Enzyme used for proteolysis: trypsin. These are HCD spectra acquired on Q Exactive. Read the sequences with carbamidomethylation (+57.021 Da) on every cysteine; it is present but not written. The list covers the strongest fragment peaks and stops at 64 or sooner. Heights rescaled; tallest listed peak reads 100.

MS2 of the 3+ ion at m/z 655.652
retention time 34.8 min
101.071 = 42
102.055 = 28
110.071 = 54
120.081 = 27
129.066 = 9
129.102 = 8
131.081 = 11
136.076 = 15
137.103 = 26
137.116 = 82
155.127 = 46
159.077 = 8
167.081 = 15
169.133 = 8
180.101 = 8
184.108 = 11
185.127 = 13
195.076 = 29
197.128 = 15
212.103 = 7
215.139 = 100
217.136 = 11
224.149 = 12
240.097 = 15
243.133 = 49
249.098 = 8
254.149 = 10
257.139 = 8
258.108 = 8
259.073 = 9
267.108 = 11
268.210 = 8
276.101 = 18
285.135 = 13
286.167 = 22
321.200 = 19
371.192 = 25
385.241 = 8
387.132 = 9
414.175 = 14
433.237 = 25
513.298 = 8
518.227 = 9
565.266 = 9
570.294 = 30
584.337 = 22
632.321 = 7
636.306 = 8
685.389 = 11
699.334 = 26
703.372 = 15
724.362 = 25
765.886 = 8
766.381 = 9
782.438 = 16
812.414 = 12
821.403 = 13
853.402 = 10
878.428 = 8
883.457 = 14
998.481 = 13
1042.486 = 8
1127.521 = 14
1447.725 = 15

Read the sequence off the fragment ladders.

The precursor m/z of 655.652 at charge 3+ translates to a neutral mass of 1963.934 Da.

y-ion series, C-terminus onward, starting at 19.018 (water plus a proton):
y1 155.127: +136.109 = K(+8.01)
y2 286.167: +131.040 = M
y3 433.237: +147.070 = F
y4 570.294: +137.057 = H
y5 699.334: +129.040 = E
y6 812.414: +113.080 = L/I
y7 883.457: +71.043 = A
y8 998.481: +115.024 = D
y9 1127.521: +129.040 = E
y 1447.725: +320.204 = a gap that this step does not resolve
Spacing between the final y ion and MH+: 517.22 = a gap that this step does not resolve

b ladder, read from the N-terminal end, beginning with a proton (1.007):
b2 243.133: +242.126 = possibly E + L/I, or K + N (order not shown)
b3 371.192: +128.059 = Q
b4 518.227: +147.035 = M(+15.99)

From these steps alone: <242.126>QM[Oxidation]<320.204>EDALEHFMK[Label:13C(6)15N(2)]. Leu and Ile weigh the same, so both are written L.

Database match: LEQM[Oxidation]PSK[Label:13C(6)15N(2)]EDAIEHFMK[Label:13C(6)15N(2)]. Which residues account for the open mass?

Gap 242.126 -> LE (242.127)
Gap 320.204 -> PSK[Label:13C(6)15N(2)] (320.194)
Total: 1963.935 Da calculated, 1963.934 Da from the precursor.

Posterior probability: 0.99
Identified fragments: 101.07 is imm. Q | 102.06 is imm. E | 110.07 is imm. H | 120.08 is imm. F | 137.12 is y(1)-H2O | 155.13 is y(1) | 185.13 is internal AI | 215.14 is a(2) | 224.15 is internal SK[Label:13C(6)15N(2)] | 240.10 is internal EQ-H2O | 243.13 is b(2) | 249.10 is internal EH-H2O | 257.14 is internal HF-CO | 258.11 is internal EQ | 267.11 is internal EH | 276.10 is internal QM[Oxidation] | 285.14 is internal HF | 286.17 is y(2) | 321.20 is internal PSK[Label:13C(6)15N(2)] | 371.19 is b(3) | 414.18 is internal EHF | 433.24 is y(3) | 518.23 is b(4) | 565.27 is internal PSK[Label:13C(6)15N(2)]ED | 570.29 is y(4) | 632.32 is y(10)^2+ | 636.31 is internal PSK[Label:13C(6)15N(2)]EDA | 699.33 is y(5) | 724.36 is y(12)^2+ | 812.41 is y(6) | 853.40 is y(14)-NH3^2+ | 883.46 is y(7) | 998.48 is y(8) | 1127.52 is y(9) | 1447.73 is y(12)